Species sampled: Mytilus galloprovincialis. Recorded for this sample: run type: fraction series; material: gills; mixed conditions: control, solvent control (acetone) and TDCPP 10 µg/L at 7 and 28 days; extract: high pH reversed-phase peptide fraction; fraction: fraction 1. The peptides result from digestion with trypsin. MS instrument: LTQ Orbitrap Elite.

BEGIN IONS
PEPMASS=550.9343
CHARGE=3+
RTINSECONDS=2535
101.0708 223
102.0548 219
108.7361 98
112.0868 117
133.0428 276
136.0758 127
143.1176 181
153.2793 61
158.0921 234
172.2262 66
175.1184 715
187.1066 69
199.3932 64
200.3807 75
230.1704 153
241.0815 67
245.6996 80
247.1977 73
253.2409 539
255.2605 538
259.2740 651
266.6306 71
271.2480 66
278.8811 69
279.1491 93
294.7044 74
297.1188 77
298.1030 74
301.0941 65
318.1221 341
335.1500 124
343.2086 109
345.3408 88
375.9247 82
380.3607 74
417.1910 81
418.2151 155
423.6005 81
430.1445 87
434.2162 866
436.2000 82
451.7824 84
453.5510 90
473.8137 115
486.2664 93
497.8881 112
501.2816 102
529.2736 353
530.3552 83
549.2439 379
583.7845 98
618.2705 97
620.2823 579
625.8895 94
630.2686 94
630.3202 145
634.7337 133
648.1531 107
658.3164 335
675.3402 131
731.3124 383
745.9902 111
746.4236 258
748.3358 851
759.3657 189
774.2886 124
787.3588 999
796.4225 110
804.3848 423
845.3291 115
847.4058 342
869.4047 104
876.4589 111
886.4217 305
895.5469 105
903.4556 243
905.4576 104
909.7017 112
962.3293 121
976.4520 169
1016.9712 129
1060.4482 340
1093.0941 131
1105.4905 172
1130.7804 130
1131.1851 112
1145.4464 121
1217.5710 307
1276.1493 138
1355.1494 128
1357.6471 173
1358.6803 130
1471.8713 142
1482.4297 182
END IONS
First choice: [TMT6plex]-RC[Carbamidomethyl]EEVQADVC[Carbamidomethyl]R (secure)
Formula: C62[13C]4H112N21[15N]O23S2
Calculated mass: 1649.7817 Da
Mass error: -0.4 ppm
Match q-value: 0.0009
From protein: U2-associated protein SR140 (MGAL_10B030996, A0A8B6BK12)
Residues: 528-538
Order taken from the database: R1-C2
Labelled peaks:
b(4)-NH3+	787.3588
y(3)+	434.2162
y(6)+	748.3358
y(1)+	175.1184
y(5)+	620.2823
b(4)+	804.3848
y(6)-NH3+	731.3124
y(4)+	549.2439
b(2)-NH3+	529.2736
y(7)+	847.4058
y(2)-NH3+	318.1221
b(3)-NH3+	658.3164
b(8)+	1217.5710
b(5)-NH3+	886.4217
imm. C(cam)	133.0428
b(5)+	903.4556
y(1)-NH3+	158.0921
imm. Q	101.0708
imm. E	102.0548
y(9)+	1105.4905
y(8)+	976.4520
cleaved tag	230.1704
b(3)+	675.3402
y(2)+	335.1500
imm. R-NH3	112.0868
y(3)-NH3+	417.1910